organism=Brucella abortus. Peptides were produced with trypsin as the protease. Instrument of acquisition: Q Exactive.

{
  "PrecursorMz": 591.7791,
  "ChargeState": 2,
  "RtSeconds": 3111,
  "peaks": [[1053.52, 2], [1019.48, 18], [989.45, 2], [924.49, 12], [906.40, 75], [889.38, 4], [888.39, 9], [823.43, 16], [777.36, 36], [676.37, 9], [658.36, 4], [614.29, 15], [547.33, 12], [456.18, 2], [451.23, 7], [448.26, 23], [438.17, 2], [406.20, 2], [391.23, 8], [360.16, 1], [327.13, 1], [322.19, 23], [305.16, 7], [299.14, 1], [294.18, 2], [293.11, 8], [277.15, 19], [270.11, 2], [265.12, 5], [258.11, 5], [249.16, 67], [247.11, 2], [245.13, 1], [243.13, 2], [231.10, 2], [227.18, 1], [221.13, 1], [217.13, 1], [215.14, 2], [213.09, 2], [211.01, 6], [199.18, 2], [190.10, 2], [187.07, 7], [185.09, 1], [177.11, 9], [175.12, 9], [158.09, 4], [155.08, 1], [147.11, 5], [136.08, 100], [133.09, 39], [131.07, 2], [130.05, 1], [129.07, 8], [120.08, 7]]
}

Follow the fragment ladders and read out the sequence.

The uncharged mass of the precursor at m/z 591.7791 (2+) is 1181.544 Da.

The y series is read from the C-terminus and starts from water plus a proton (19.018):
y1 175.12: +156.10 = R
y2 322.19: +147.07 = F
y3 451.23: +129.04 = E
y4 614.29: +163.06 = Y
y5 777.36: +163.07 = Y
y6 906.40: +129.04 = E
y7 1019.48: +113.08 = L/I
Interval from the last y ion to the full peptide (MH+): 163.07 = Y

Calculated mass 1181.539 Da; matched peptide YLEYYEFR. These steps cannot tell L from I.

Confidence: very high
What each peak is: 120.08 [Imm-F] | 136.08 [Imm-Y] | 158.09 [y1-NH3] | 175.12 [y1] | 215.14 [int LE-CO] | 243.13 [int LE] | 249.16 [a2] | 265.12 [int EY-CO] | 293.11 [int EY] | 299.14 [int YY-CO] | 305.16 [y2-NH3] | 322.19 [y2] | 327.13 [int YY] | 406.20 [b3] | 438.17 [int EYY-H2O] | 451.23 [y3] | 456.18 [int EYY] | 614.29 [y4] | 777.36 [y5] | 888.39 [y6-H2O] | 906.40 [y6] | 1019.48 [y7]
Likely also present: AGETFEVGPFK (2+), giving 129.07 [b2] | 147.11 [y1] | 258.11 [b3] | 294.18 [y2] | 391.23 [y3] | 448.26 [y4] | 547.33 [y5] | 676.37 [y6] | 823.43 [y7] | 924.49 [y8] | 1053.52 [y9]